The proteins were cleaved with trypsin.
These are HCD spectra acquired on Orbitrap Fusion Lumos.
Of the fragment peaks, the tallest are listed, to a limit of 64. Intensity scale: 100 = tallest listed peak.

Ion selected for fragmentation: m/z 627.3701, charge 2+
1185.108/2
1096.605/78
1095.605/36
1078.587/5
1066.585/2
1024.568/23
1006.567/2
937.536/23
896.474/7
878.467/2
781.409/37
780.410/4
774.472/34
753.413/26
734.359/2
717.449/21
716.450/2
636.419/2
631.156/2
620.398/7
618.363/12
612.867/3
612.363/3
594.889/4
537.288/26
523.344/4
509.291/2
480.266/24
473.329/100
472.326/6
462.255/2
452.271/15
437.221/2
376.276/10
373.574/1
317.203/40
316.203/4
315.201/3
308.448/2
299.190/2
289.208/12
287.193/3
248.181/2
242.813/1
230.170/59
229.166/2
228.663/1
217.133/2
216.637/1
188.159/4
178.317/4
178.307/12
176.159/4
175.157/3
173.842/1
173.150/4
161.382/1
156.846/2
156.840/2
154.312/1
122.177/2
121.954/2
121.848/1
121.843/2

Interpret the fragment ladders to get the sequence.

Precursor neutral mass is 1252.726 Da (m/z 627.3701, charge state 2+).

y ladder (C-terminus first), start = water + proton (19.018):
y1 376.276: +357.258 = K(+229.16)
y2 473.329: +97.053 = P
y3 620.398: +147.069 = F
y4 717.449: +97.051 = P
y5 774.472: +57.023 = G
y6 937.536: +163.064 = Y
Beyond the last y ion, up to the whole peptide (MH+): 316.20 = S with the terminal +229.16

b series, read from the N-terminus, beginning at a proton (1.007):
b1 317.203: +316.196 = S with the terminal +229.16
b2 480.266: +163.063 = Y
b3 537.288: +57.022 = G
b5 781.409: +244.121 = possibly F + P, or L/I + M (order not shown)
b6 878.467: +97.058 = P
The whole peptide (MH+ - H2O) lies 357.26 above the last b ion, matching K(+229.16)

(+229.16)-SYGPFPK(+229.16) matches; calculated mass 1252.722 Da.

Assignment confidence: 99%
Ion assignments: {"y1": 376.276, "y2": 473.329, "y3": 620.398, "y4": 717.449, "y5": 774.472, "y6": 937.536, "b1": 317.203, "b2": 480.266, "b3": 537.288, "b5": 781.409, "b6": 878.467, "b2-H2O": 462.255, "a1": 289.208, "a2": 452.271, "a3": 509.291, "a5": 753.413, "precursor-H2O++": 618.363, "whole tag": 230.170}